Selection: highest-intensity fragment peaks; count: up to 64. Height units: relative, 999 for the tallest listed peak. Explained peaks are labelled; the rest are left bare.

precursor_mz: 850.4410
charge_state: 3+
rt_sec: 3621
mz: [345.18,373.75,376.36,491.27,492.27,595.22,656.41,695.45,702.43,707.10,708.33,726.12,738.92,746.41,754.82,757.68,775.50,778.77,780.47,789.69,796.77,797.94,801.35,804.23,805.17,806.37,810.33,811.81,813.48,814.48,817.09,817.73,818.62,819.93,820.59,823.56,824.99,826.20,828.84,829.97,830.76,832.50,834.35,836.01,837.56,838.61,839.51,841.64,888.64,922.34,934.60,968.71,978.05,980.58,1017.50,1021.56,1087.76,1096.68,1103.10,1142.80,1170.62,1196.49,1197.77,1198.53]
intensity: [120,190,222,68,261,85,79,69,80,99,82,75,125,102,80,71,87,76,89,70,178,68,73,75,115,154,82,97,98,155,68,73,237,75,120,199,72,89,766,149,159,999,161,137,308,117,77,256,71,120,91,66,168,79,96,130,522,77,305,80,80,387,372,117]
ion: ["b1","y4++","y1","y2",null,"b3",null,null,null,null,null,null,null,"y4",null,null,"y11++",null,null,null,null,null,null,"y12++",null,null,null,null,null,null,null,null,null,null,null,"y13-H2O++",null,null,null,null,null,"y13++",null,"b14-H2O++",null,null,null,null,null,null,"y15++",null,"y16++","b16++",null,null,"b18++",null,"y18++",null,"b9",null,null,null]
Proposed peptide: (tmt)-DYSSGFGGK(ac)YGVQADRVDK(tmt)
Confidence: 99%
Also possible: nothing close
Modifications: a TMT 6/10/11-plex tag on the N-terminus, acetylation on K9 and a TMT 6/10/11-plex tag on K19
Formula: C107[13C]8H175N27[15N]2O36
Calculated monoisotopic mass: 2548.2964 Da
Matched intensity: 35%
Backbone bonds with an ion: 11 of 18
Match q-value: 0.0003
From protein: Src substrate cortactin (CTTN, Q14247)
Neutral mass: 2548.301 Da

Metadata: The sample derives from Homo sapiens. Sample details: material: cells; health: high grade serous ovarian cancer; extract: acetyl-lysine peptide enrichment (acetylome); multiplexed conditions: cell line pairs (platinum-sensitive and resistant), carboplatin 8 h, 24 h or vehicle, plus bridge channel. The enzyme used for digestion was trypsin. Acquisition details: instrument Orbitrap Fusion, fragmentation CID. Low-resolution MS/MS; allow 0.5 m/z on fragment masses.